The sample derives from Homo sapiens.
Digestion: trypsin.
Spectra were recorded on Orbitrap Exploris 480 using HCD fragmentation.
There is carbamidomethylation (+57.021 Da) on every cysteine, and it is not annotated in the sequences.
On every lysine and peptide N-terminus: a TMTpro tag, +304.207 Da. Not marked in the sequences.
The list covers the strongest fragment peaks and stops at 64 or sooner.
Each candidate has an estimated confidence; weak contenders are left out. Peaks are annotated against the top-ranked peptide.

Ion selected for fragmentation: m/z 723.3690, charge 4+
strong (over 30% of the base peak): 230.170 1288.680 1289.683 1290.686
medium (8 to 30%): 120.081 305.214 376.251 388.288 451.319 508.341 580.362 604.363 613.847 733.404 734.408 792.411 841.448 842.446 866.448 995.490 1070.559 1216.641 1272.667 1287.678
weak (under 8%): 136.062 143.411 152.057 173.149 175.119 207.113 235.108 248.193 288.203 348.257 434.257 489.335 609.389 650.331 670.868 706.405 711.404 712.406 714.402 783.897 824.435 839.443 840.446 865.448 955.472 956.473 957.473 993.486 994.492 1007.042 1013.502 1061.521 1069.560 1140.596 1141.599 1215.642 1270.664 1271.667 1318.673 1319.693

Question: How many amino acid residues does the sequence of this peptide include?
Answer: 18 residues in total.

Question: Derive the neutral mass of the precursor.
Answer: Mass (neutral) 2889.447 Da, computed as (m/z − 1.00728) × 4.

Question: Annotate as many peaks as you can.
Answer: y1 451.319, y2 508.341, y3 609.389, y5 839.443, b1 434.257, b3 650.331, b6++ 613.847, b7++ 670.868, b9++ 792.411, y4-H2O 706.405, b9-NH3++ 783.897, imm. F 120.081, cleaved tag 305.214

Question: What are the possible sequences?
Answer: ETDSGKNQDFSSFDDTGK 0.99
Probable co-eluting peptide: ALDEMEK/2 at m/z 722.40, with b2 489.335, y2 580.362, b3 604.363, y3 711.404, b4 733.404, y4 840.446, y5 955.472, b6 993.486